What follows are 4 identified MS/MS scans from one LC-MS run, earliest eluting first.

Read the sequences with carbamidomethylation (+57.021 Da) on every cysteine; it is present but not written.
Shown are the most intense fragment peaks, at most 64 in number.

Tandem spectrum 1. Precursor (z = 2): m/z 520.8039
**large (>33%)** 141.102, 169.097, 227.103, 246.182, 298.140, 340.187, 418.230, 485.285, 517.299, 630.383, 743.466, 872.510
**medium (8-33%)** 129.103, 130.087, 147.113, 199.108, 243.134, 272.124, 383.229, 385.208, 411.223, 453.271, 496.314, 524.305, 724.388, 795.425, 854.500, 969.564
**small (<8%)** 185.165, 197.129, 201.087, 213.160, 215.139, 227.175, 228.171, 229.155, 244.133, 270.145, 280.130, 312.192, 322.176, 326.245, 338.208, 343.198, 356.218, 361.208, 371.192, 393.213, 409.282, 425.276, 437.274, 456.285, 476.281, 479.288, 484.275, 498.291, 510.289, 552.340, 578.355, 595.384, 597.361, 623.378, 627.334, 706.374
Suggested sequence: APELLVGDVK, probability 0.99
Modified residues: none
Precursor error: +1.8 ppm
Share of listed intensity explained: 94%
Backbone bonds with an ion: 9 of 9
Organism: Homo sapiens
Observed mass: 1039.593 Da
Order not fixed by the main ion series: none
Assigned peaks: 485.29 [y9 2+], 246.18 [y2], 743.47 [y7], 872.51 [y8], 630.38 [y6], 517.30 [y5], 227.10 [PE internal], 141.10 [a2], 418.23 [y4], 169.10 [b2], 298.14 [b3], 340.19 [PEL internal], 147.11 [y1], 199.11 [PE-CO internal], 129.10 [y1-H2O], 411.22 [b4], 453.27 [PELL internal], 524.31 [b5], 383.23 [a4], 969.56 [y9], 243.13 [EL internal], 496.31 [a5], 272.12 [VGD internal], 854.50 [y8-H2O], 130.09 [y1-NH3], 385.21 [LVGD internal], 795.43 [b8], 228.17 [y2-H2O], 552.34 [PELLV internal], 361.21 [y3], 343.20 [y3-H2O], 280.13 [b3-H2O], 623.38 [b6], 338.21 [ELL-H2O internal], 356.22 [ELL internal], 215.14 [EL-CO internal], 227.18 [LL internal], 476.28 [y9-H2O 2+], 371.19 [VGDV internal], 213.16 [LV internal], 270.15 [a3], 185.17 [LV-CO internal], 595.38 [a6], 326.25 [LLV internal], 229.16 [y2-NH3], 393.21 [b4-H2O], 322.18 [PEL-H2O internal]

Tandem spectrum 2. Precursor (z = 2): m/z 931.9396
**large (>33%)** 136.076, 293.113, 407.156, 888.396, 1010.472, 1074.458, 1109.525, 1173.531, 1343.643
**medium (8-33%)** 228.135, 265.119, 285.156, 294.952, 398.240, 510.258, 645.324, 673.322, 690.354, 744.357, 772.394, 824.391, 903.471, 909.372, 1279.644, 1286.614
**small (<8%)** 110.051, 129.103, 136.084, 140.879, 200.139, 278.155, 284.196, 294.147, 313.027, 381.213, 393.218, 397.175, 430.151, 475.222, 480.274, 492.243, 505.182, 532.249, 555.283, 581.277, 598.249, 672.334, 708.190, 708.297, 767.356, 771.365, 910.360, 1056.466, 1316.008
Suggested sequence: YENLGLVGEGSYGMVM[+15.9949]K, probability 0.90 / YENLGLVGEGSYGM[+15.9949]VMK, probability 0.10
Modified residues: oxidation on M16
Precursor error: +3.0 ppm
Share of listed intensity explained: 71%
Backbone bonds with an ion: 10 of 16
Organism: Homo sapiens
Observed mass: 1861.865 Da
Order not fixed by the main ion series: Y1-E2, G8-E9, G10-Y12, G13-M14, M16-K17
Assigned peaks for the leading candidate: 1074.46 [y10], 407.16 [b3], 293.11 [b2], 1173.53 [y11], 136.08 [Y immonium], 1343.64 [y13], 888.40 [y8], 1109.53 [y11-CH4SO], 673.32 [b6-NH3], 265.12 [a2], 690.35 [b6], 1279.64 [y13-CH4SO], 398.24 [NLGL internal], 285.16 [NLG internal], 1286.61 [y12], 228.14 [NL internal], 772.39 [b7-NH3], 581.28 [y5], 284.20 [LGL internal], 294.15 [y2], 672.33 [b6-H2O], 200.14 [NL-CO internal], 393.22 [y3], 129.10 [y1-H2O]

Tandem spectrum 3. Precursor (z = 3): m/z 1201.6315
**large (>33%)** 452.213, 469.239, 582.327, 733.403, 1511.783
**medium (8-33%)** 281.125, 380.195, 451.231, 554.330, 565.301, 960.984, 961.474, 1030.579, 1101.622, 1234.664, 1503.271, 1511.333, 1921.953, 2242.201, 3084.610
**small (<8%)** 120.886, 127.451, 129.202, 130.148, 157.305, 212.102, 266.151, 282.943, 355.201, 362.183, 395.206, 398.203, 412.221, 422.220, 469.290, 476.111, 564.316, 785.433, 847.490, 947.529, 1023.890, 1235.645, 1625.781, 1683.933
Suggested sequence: NPSVAIPPLTHNLSAVAPSINSGMGTETIPIQGYR, probability 0.90
Modified residues: none
Precursor error: +4.6 ppm
Share of listed intensity explained: 59%
Backbone bonds with an ion: 10 of 34
Organism: Homo sapiens
Observed mass: 3601.873 Da
Order not fixed by the main ion series: N1-P2, S3-V4, P7-H11, N12-A17, P18-M24, G25-E27, T28-I29, P30-Q32, G33-R35
Assigned peaks: 733.40 [y6], 469.24 [b5], 582.33 [b6], 452.21 [b5-NH3], 565.30 [b6-NH3], 281.13 [b3-H2O], 960.98 [y18 2+], 380.20 [b4-H2O], 554.33 [a6], 451.23 [b5-H2O], 1234.66 [y11], 398.20 [b4], 947.53 [y8], 564.32 [b11 2+], 395.21 [y3], 355.20 [PSVA internal], 412.22 [PSIN internal], 212.10 [b2]

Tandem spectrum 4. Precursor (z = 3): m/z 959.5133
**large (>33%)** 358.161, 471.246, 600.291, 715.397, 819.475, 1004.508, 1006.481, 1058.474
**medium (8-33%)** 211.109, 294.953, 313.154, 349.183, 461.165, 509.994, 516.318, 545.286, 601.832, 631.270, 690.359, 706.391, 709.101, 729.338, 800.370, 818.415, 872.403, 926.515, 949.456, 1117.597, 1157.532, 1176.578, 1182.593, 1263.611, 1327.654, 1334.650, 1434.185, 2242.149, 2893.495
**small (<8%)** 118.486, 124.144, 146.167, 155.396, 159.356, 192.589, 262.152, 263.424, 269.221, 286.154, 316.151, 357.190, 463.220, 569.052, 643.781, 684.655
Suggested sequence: LPLSHSALPSQALGGIASGLGMQNLNSSR, probability 0.99
Modified residues: none
Precursor error: +7.2 ppm
Share of listed intensity explained: 40%
Backbone bonds with an ion: 14 of 28
Organism: Homo sapiens
Observed mass: 2875.518 Da
Order not fixed by the main ion series: L1-S6, P9-A12, L13-G15, G19-L20, N24-N26, S28-R29
Assigned peaks: 1006.48 [y9], 819.48 [b8], 715.40 [b15 2+], 1263.61 [y12], 1334.65 [y13], 601.83 [b12 2+], 1176.58 [y11], 706.39 [b7], 2242.15 [y23], 690.36 [y6], 313.15 [PSQ internal], 818.42 [y7], 949.46 [y8], 349.18 [y3], 262.15 [y2]

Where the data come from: This sample is of Homo sapiens origin. The protease used was trypsin. Fragmentation mode: HCD.